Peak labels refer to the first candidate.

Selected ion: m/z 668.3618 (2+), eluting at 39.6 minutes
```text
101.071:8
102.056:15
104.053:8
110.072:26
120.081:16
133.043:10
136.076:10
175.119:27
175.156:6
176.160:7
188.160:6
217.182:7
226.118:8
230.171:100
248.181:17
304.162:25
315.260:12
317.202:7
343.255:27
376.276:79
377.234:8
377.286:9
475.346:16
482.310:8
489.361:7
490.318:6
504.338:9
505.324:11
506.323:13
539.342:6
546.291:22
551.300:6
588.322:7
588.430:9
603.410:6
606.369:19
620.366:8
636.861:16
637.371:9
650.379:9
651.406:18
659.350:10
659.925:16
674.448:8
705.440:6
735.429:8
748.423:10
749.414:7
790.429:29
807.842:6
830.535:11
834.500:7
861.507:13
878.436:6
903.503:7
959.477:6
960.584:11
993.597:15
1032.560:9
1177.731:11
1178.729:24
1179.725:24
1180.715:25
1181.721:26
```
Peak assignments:
y1 175.12
y2 304.16
y4 546.29
y8 959.48
b1 377.23
b2 490.32
b5 790.43
b6 903.50
b7 1032.56
parent-18^2 659.35
immonium E 102.06
immonium F 120.08
cleaved tag 230.17
Possible peptides:
#1 [+229.1629]-FLNADLEER | 99%
Molecular formula: C56[13C]4H95N14[15N]O19
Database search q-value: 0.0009
Probable co-eluting peptide: [+229.1629]-LYNQLVK[+229.1629]/2 at m/z 668.43, with y1 376.28, y2 475.35, y3 588.43, b4 748.42, y5 830.54, b5 861.51, y6 993.60

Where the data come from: This one is from Rattus norvegicus. Conditions of this sample: material: adenohypophysis; multiplexed conditions: negative control and GnRH (gonadorelin) treated. The enzyme used for digestion was trypsin. Peptides were fragmented with HCD and the spectra were recorded on Q Exactive HF.